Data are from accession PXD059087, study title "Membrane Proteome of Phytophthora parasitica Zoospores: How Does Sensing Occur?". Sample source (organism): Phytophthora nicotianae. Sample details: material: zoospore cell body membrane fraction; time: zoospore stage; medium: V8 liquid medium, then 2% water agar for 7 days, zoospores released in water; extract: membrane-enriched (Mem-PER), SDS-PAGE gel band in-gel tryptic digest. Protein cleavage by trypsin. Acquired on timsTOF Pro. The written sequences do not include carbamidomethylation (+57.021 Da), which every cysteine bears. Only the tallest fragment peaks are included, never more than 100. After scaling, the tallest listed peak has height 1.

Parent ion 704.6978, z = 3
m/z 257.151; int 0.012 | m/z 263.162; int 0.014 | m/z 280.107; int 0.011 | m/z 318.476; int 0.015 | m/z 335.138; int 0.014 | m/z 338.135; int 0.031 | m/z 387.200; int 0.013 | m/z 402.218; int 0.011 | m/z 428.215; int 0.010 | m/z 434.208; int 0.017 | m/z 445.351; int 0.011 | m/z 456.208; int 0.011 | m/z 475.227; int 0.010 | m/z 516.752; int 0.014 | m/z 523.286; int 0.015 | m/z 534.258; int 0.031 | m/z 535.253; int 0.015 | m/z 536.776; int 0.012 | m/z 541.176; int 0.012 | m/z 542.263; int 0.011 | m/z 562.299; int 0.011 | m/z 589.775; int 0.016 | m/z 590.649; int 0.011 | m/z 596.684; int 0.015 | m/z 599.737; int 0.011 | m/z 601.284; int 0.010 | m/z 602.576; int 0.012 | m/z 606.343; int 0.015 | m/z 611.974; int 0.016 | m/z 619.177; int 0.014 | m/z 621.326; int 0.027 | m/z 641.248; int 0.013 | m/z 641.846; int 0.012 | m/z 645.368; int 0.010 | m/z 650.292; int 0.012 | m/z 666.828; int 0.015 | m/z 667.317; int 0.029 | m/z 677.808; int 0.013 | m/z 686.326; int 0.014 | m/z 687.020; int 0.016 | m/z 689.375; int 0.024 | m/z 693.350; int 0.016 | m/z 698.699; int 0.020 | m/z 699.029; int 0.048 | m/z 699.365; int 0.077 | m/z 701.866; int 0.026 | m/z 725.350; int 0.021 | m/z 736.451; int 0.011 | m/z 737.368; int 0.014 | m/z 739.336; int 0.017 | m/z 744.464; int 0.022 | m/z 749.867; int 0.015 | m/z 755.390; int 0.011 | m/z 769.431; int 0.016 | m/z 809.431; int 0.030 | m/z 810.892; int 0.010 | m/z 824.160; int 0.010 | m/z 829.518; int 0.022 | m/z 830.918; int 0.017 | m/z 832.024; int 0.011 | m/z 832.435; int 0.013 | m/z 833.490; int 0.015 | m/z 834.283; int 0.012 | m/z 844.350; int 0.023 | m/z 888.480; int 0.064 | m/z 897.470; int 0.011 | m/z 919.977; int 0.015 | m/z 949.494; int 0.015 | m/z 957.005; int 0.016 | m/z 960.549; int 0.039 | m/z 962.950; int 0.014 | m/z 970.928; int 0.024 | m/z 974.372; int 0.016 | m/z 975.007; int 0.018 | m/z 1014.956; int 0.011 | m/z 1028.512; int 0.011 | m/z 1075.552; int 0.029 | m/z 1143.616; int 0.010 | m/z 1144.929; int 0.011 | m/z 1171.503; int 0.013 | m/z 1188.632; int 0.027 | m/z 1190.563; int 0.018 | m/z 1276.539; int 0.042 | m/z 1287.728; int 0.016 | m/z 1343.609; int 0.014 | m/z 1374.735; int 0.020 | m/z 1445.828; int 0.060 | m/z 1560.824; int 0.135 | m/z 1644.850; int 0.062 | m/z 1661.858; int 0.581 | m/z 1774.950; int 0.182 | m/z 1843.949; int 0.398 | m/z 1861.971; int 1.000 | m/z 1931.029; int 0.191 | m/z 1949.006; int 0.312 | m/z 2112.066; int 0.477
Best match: YSSLTDASVLDTDKNLEIK
Confidence: high
Other candidates: none found
Chemical formula: C91H150N22O35
Mass error: +3.9 ppm
Share of listed intensity explained: 76%
Fragment matches: 744.464 y6; 960.549 y8; 1075.552 y9; 1188.632 y10; 1287.728 y11; 1374.735 y12; 1560.824 y14; 1661.858 y15; 1774.950 y16; 1861.971 y17; 621.326 y17³⁺; 1949.006 y18; 975.007 y18²⁺; 338.135 b3; 1644.850 y15-NH3; 1843.949 y17-H2O; 1931.029 y18-H2O; 534.258 b5-H2O; 698.699 p-H2O³⁺; 699.029 p-NH3³⁺; 2112.066 p; 699.365 p-NH3³⁺+i